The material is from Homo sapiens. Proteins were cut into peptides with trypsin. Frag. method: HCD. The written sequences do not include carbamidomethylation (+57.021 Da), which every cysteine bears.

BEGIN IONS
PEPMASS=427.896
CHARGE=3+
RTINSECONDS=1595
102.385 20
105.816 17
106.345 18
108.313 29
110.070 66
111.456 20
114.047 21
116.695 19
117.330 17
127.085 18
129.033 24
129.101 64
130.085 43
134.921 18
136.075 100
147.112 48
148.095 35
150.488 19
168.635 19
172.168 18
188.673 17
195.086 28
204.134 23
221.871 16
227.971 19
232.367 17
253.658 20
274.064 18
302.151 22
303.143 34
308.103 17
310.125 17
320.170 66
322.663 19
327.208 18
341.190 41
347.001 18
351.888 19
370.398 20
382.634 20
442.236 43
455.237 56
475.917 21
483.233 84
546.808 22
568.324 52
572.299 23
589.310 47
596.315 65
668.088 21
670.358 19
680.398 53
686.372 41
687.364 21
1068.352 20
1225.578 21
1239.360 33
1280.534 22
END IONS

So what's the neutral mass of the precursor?
From (m/z − 1.00728) × 3 we get 1280.666 Da.

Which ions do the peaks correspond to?
147.11 (y1), 204.13 (y2), 341.19 (y3), 442.24 (y4), 589.31 (y5), 320.17 (b2), 483.23 (b3), 596.32 (b4), 129.10 (y1-H2O), 130.09 (y1-NH3), 303.14 (b2-NH3), 455.24 (a3), 568.32 (a4), 195.09 (int. HG), 110.07 (H immonium), 136.08 (Y immonium)

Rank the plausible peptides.
YRYIPFTHGK (confidence 99%)

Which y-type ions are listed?
y1, y2, y3, y4 and y5.